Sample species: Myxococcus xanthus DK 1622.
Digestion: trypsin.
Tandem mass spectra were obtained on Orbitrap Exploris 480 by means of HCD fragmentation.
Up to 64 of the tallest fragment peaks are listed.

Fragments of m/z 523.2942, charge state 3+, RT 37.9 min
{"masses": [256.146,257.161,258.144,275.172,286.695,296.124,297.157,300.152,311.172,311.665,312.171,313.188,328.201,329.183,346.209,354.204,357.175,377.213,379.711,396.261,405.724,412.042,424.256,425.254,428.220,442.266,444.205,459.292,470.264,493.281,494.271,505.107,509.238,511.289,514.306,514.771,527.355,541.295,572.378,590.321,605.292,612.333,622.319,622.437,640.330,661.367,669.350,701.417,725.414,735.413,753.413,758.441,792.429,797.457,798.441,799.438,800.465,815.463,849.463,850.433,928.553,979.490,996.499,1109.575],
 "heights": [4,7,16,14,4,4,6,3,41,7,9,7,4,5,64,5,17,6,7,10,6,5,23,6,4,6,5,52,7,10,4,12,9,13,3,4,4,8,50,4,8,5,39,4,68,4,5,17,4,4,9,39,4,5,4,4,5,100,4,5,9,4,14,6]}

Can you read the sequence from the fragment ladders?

Precursor neutral mass is 1566.861 Da (m/z 523.2942, charge state 3+).

y series, C-terminal end first, starting from the mass of water plus a proton (19.018):
y2 275.172: +256.154 = a gap that may be K + Q (this step gives no order)
y3 346.209: +71.037 = A
y4 459.292: +113.083 = L/I
y5 572.378: +113.086 = L/I
y6 701.417: +129.039 = E
y7 758.441: +57.024 = G
y8 815.463: +57.022 = G
y9 928.553: +113.090 = L/I
From the final y ion to the full peptide (MH+): 639.32 = a gap, left open

b ladder as read from the N-terminus, with a proton (1.007) as the base:
b ion 311.172: +310.165 = a gap, left open
b ion 424.256: +113.084 = L/I
b ion 511.289: +87.033 = S
b ion 640.330: +129.041 = E
b ion 753.413: +113.083 = L/I
b ion 996.499: +243.086 = a gap that may be D + Q, or E + N, or G + W (this step gives no order)
b ion 1109.575: +113.076 = L/I

Reading, N- to C-terminus: [gap 310.165]LSELGGELLA[gap 256.154] (unresolved stretches are given as masses). Any L could be I.

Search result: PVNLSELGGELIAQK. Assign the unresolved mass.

310.165: PVN, 310.164 by calculation
256.154: QK, 256.154 by calculation
Peptide mass: 1566.862 Da (calculated).

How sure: 99%
Fragment annotation: y8+ = 815.463, b6+ = 640.330, y3+ = 346.209, y4+ = 459.292, y5+ = 572.378, b3+ = 311.172, y7+ = 758.441, b6-H2O+ = 622.319, b4+ = 424.256, ELGG internal = 357.175, y6+ = 701.417, y2-NH3+ = 258.144, b10+ = 996.499, y2+ = 275.172, b5+ = 511.289, a4+ = 396.261, b5-H2O+ = 493.281, b7+ = 753.413, y9+ = 928.553, y2-H2O+ = 257.161, IAQ internal = 313.188, y4-NH3+ = 442.266, b11+ = 1109.575, y3-NH3+ = 329.183, a6+ = 612.333, y8-H2O+ = 797.457, b9-NH3+ = 850.433, y5++ = 286.695, y8-NH3+ = 798.441, a7+ = 725.414, b8-H2O+ = 792.429, y3-H2O+ = 328.201